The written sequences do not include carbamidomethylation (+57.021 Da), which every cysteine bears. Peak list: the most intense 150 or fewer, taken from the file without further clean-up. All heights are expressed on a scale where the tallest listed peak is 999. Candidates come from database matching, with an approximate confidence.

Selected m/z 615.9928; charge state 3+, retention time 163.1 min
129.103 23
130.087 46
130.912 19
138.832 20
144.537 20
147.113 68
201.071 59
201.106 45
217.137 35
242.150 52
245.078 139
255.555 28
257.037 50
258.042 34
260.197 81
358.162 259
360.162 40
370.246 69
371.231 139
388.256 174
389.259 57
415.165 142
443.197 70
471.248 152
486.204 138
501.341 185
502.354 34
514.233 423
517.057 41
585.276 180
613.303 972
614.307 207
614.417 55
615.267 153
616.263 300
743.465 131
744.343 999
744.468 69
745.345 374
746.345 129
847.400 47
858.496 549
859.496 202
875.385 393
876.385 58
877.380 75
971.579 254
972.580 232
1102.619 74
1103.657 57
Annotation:
  147.11 y1 +K
  260.20 y2 +L
  388.26 y3 +Q
  501.34 y4 +L
  743.47 y6 +EL
  858.50 y7 +D
  971.58 y8 +L
  1102.62 y9 +M
  443.20 b4
  514.23 b5 +A
  613.30 b6 +V
  744.34 b7 +M
  875.39 b8 +M
  129.10 y1-18
  130.09 y1-17
  370.25 y3-18
  371.23 y3-17
  242.15 int. LQ
  245.08 int. DE
  358.16 int. LDE
  360.16 int. MLD
  471.25 int. LDEL
  389.26 y3+i
  614.31 b6+i
  744.47 y6+i
  745.35 b7+i
  746.35 b7+2i
  859.50 y7+i
  876.39 b8+i
  972.58 y8+i
Assignment: M[Oxidation]VVD[Dehydrated]AVMMLDELLQLK (0.85) or something else (0.15)
Modified residues: oxidation on M1 and dehydration on D4 | Precursor mass error: +6.3 ppm | Bond coverage: 11 of 15 | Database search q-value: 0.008 | Protein: T-complex protein 1 subunit eta (Cct7, P80313) | Observed mass: 1844.957 Da

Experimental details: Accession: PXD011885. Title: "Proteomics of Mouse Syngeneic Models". This sample is of Mus musculus origin. Experimental condition: strain: A20; tumor type: B cell lymphoma; extract: membrane-enriched fraction. Proteolytic enzyme: trypsin. The fragmentation method was HCD, and the measurements were made on Q Exactive.